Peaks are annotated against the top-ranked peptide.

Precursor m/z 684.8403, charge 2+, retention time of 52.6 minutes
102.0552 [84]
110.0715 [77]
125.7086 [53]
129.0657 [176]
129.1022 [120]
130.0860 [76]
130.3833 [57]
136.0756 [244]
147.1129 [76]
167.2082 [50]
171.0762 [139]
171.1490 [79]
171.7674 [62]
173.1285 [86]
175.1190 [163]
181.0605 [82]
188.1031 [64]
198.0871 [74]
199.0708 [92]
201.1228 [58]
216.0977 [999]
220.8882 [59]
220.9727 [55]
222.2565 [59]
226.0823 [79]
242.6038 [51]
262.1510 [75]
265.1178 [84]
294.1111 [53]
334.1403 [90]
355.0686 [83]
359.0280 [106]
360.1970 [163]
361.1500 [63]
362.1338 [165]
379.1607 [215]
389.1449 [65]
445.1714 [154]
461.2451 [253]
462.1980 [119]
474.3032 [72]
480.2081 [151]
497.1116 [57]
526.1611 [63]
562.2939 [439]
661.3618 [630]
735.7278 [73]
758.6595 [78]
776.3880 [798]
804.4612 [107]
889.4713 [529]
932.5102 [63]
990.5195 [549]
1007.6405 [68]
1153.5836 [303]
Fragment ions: 175.1190 (y1), 360.1970 (y3), 461.2451 (y4), 562.2939 (y5), 661.3618 (y6), 776.3880 (y7), 889.4713 (y8), 990.5195 (y9), 1153.5836 (y10), 216.0977 (b2), 379.1607 (b3), 480.2081 (b4), 198.0871 (b2-18), 199.0708 (b2-17), 361.1500 (b3-18), 362.1338 (b3-17), 462.1980 (b4-18), 188.1031 (a2), 173.1285 (int VT-28), 201.1228 (int VT), 265.1178 (int YT), 136.0756 (imm Y)
Top candidate: TNYTLDVTTGQR
Assignment confidence: very strong, 99%
Monoisotopic mass: 1367.6681 Da | Precursor mass error: -1.5 ppm | Share of listed intensity explained: 70% | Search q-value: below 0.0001 | Protein: Synaptotagmin binding cytoplasmic RNA interacting protein (syncrip, A0A8P4KNR6) | Residues: 162-173 | Organism: Dicentrarchus labrax | Residues whose order the peaks leave open: T1-N2, G10-Q11

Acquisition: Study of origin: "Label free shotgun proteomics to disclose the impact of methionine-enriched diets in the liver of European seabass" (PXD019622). organism=Dicentrarchus labrax. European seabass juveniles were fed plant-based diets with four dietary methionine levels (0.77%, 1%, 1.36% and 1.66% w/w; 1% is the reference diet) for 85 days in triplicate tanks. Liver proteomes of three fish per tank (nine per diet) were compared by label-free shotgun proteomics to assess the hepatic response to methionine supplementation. Sample conditions: material: liver; time: 85 days of feeding. Proteins were cut into peptides with trypsin. MS used: Q Exactive.